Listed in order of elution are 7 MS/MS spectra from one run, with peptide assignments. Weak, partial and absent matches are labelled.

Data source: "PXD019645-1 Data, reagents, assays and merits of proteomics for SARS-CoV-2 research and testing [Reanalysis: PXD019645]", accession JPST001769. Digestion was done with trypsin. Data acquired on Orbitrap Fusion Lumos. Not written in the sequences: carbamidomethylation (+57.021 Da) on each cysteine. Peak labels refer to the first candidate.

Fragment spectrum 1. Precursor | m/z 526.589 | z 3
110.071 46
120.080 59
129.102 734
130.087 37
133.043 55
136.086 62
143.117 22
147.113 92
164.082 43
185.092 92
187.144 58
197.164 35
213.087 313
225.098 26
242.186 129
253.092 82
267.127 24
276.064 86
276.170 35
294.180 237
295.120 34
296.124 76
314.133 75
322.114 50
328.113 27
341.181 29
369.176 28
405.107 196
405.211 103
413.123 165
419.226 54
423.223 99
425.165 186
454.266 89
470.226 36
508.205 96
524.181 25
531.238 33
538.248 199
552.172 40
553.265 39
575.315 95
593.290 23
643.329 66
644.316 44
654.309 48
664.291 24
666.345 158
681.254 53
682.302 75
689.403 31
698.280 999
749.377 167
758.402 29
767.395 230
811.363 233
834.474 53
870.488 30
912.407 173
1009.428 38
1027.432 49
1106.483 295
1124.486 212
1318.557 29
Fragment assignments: -
Leading candidate: not identified
Observed mass: 1576.745 Da

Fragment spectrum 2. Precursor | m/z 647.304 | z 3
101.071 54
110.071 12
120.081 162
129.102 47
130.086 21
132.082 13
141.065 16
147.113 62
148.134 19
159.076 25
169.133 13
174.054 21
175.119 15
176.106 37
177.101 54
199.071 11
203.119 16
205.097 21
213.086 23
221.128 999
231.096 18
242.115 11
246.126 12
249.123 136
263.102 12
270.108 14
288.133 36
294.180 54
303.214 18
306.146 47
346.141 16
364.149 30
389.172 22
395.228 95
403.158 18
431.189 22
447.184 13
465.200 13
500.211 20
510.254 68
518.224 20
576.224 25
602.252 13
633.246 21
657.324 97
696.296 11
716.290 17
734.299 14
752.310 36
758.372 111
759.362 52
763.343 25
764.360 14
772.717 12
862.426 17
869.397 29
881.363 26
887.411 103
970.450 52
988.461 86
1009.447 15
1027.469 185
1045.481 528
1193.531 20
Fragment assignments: -
Leading candidate: unidentified
Observed mass: 1938.890 Da

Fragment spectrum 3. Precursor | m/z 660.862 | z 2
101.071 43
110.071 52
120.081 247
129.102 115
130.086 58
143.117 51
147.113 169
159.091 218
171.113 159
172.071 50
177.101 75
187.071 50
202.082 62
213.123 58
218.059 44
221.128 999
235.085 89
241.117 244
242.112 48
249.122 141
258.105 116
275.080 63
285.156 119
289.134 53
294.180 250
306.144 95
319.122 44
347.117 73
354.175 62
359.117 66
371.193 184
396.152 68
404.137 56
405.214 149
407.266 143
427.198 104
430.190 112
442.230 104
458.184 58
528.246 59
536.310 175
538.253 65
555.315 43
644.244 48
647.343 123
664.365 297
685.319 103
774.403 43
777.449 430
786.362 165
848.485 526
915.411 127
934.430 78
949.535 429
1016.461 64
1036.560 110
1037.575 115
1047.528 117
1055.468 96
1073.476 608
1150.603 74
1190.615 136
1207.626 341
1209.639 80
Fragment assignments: -
Leading candidate: no confident match
Observed mass: 1319.709 Da

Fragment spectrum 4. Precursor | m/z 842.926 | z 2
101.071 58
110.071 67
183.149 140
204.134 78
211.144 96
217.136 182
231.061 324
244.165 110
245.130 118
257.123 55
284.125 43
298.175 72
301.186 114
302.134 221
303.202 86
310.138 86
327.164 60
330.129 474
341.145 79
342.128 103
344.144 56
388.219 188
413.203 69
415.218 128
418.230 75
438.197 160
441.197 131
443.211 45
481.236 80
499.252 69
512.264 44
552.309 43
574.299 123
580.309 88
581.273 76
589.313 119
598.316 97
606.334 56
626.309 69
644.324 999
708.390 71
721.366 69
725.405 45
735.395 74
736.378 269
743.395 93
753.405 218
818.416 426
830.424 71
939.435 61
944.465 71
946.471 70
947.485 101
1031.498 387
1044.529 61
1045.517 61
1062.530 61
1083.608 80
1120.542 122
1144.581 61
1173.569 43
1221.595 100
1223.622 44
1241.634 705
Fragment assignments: -
Leading candidate: not identified
Observed mass: 1683.837 Da

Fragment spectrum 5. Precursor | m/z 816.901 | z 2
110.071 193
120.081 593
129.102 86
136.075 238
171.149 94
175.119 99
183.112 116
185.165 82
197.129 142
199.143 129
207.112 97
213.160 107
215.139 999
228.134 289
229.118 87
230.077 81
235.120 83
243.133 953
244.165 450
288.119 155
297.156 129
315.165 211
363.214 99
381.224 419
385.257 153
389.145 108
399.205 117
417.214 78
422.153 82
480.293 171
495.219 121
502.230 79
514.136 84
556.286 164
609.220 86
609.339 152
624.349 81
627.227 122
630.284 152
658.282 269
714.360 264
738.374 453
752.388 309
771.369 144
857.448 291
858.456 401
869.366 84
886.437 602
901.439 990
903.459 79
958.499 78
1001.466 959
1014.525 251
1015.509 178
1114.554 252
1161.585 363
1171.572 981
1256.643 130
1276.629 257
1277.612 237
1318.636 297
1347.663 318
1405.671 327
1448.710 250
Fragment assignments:
901.439 b9-H2O
1171.572 y11
1001.466 y9
886.437 y8
120.081 immonium F
1405.671 y13
1318.636 y12
228.134 b2
714.360 y6
1114.554 y10
315.165 b3
556.286 y4
288.119 internal DAT
297.156 b3-H2O
399.205 y7-H2O++
175.119 y1
502.230 b5-NH3
Leading candidate: LNSFGLDATGTFFSR 98%
Matched intensity: 40%
Bonds covered: 9 of 14
Observed mass: 1631.787 Da
Residues whose order the peaks leave open: L1-N2, A8-T9, G10-T11, F12-S14

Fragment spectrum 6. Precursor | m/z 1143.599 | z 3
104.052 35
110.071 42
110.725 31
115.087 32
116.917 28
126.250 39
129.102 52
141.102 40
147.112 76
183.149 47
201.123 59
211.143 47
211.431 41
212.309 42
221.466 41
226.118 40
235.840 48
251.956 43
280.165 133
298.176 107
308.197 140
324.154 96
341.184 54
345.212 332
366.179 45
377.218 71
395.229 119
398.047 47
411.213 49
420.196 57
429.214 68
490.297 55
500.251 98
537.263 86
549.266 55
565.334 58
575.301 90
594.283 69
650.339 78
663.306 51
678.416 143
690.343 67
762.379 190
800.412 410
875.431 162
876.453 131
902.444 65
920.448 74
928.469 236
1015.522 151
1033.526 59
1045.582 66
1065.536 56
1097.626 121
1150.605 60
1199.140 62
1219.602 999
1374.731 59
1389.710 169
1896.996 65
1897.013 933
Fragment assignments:
1219.602 y12
1897.013 y19
800.412 y7
345.212 y3
928.469 y9
1389.710 y14
1015.522 b11-H2O
308.197 internal PPL
280.165 internal PLS-H2O
395.229 internal PPLS
298.176 internal PLS
500.251 internal PLSMA
324.154 internal PPE
575.301 y5
537.263 internal PPENV
147.112 y1
920.448 b10
429.214 internal PLSM
1033.526 b11
201.123 internal LS
565.334 internal PPLSLG
420.196 internal PGHGA
1065.536 y10
549.266 internal PAGPPE
129.102 y1-H2O
211.143 internal LP
183.149 internal LP-CO
366.179 b5-H2O
110.071 immonium H
226.118 internal PQ
104.052 immonium M
Leading candidate: GTPAGPPENVLPLSMAPPLSLGLPGHGAPQTEPTK 90%
Matched intensity: 71%
Bonds covered: 11 of 34
Observed mass: 3427.775 Da
Residues whose order the peaks leave open: G1-V10, P12-A16, P17-L21, G22-L23, P24-G25, G27-A28, P29-Q30, T31-E32, P33-T34

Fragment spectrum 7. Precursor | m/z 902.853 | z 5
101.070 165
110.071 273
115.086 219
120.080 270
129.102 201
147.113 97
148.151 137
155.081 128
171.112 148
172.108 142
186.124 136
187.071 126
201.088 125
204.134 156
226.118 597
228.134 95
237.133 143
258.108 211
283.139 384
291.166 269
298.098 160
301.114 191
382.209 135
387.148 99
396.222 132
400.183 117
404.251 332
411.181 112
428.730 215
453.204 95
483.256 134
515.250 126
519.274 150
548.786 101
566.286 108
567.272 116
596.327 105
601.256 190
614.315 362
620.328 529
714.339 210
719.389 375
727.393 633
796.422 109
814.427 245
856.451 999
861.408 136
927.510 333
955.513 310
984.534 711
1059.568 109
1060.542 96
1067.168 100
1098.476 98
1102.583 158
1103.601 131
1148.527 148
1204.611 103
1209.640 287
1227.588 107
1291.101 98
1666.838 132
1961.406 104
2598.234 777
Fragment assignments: -
Leading candidate: none found
Observed mass: 4509.229 Da